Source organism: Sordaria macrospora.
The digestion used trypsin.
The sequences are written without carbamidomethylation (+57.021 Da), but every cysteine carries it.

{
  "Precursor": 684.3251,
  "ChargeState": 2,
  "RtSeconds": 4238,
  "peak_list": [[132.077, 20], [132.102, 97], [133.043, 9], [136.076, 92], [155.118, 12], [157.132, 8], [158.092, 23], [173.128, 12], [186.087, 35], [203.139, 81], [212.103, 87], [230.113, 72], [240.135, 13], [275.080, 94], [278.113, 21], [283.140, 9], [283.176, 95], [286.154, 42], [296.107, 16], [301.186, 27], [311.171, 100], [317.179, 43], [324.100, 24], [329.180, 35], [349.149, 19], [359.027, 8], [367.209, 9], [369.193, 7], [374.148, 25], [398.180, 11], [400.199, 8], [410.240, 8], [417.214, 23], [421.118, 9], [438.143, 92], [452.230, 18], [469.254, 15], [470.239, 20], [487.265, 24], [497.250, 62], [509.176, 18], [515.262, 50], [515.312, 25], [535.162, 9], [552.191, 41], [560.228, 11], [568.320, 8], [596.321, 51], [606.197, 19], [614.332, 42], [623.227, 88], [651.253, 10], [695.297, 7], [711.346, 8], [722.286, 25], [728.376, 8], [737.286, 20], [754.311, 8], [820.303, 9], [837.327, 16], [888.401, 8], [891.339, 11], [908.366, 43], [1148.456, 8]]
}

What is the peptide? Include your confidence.
AGTVWVNCYNAL
Probability correct: 0.99

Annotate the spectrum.
132.10 (y1+), 203.14 (y2+), 317.18 (y3+), 754.31 (y6+), 230.11 (b3+), 329.18 (b4+), 515.26 (b5+), 614.33 (b6+), 728.38 (b7+), 888.40 (b8+), 737.29 (y6-NH3+), 212.10 (b3-H2O+), 311.17 (b4-H2O+), 497.25 (b5-H2O+), 596.32 (b6-H2O+), 711.35 (b7-NH3+), 301.19 (a4+), 487.27 (a5+), 158.09 (internal NA-CO), 186.09 (internal NA), 275.08 (internal NC), 278.11 (internal YN), 286.15 (internal VW), 296.11 (internal CY-CO), 324.10 (internal CY), 349.15 (internal YNA), 374.15 (internal VNC), 400.20 (internal WVN), 438.14 (internal NCY), 560.23 (internal WVNC), 133.04 (imm. C(cam)), 136.08 (imm. Y)

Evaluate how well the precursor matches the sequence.
Error +1.2 ppm vs. calculated m/z 684.3243.